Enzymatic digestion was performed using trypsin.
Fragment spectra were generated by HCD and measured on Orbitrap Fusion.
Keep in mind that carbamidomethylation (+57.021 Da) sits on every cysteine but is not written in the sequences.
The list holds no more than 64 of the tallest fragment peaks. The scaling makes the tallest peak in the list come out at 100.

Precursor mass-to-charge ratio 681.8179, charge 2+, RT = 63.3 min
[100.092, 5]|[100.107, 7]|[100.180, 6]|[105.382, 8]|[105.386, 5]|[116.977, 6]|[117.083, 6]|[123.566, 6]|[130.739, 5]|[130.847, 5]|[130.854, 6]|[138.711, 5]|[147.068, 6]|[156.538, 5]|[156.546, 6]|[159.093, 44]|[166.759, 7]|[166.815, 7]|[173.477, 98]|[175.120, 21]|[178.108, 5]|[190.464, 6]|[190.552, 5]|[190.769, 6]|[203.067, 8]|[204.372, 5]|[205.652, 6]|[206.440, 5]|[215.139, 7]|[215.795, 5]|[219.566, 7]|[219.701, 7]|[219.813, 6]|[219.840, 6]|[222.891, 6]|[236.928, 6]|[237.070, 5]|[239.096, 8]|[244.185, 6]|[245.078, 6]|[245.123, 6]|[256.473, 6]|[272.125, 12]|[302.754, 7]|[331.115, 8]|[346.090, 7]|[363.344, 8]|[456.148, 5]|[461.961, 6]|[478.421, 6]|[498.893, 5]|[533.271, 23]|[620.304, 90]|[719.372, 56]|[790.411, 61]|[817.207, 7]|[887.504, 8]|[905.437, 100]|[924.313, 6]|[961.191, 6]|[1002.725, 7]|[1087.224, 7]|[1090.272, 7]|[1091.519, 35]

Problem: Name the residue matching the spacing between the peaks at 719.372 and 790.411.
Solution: Observed difference: 71.039. Matching residue: alanine (A). Residue mass: 71.037.

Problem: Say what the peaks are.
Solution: {"159.093": "imm W", "175.120": "y1+", "272.125": "b3+", "533.271": "y5+", "620.304": "y6+", "719.372": "y7+", "790.411": "y8+", "905.437": "y9+", "1091.519": "y10+"}

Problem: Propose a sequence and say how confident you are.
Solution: GDVWDAVSSVGDR, 99%